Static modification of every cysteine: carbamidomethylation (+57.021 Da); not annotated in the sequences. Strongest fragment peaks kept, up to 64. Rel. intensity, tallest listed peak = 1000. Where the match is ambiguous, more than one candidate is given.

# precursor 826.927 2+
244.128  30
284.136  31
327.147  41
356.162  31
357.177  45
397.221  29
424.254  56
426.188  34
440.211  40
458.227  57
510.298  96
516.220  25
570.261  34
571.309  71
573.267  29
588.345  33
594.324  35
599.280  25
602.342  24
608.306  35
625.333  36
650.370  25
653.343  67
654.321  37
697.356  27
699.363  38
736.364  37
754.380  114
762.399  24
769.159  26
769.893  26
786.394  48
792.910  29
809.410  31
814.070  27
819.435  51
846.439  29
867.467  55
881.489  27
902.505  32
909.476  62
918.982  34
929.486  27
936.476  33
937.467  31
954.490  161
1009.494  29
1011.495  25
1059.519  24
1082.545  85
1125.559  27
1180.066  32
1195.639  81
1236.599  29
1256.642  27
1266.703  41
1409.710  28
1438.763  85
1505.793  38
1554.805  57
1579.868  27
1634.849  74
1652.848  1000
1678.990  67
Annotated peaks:
284.136	y2
357.177	int(DLQ)
397.221	y3
440.211	b4-18
458.227	b4
510.298	y4
571.309	b5
608.306	y5-17
625.333	y5
699.363	b6
736.364	y6-18
754.380	y6
786.394	b7
867.467	y7
881.489	b8-18
936.476	y8-18
937.467	y8-17
954.490	y8
1011.495	b9-17
1082.545	y9
1125.559	b10-18
1195.639	y10
1256.642	b11
1438.763	y12
1652.848	precursor
Candidate: VDKDLQSLEDILHQ (0.99)
Matched intensity: 62% | Bonds covered: 10 of 13 | Species: Homo sapiens | Specificity: one end was not made by the enzyme

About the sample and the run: The biological material was derived from Homo sapiens. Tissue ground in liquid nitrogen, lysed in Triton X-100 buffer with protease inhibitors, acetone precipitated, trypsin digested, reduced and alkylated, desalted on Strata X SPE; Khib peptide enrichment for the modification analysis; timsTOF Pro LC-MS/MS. Enzyme used for proteolysis: trypsin. The spectra were recorded on timsTOF Pro. The software merged each recognised isotope cluster into one peak at charge 1.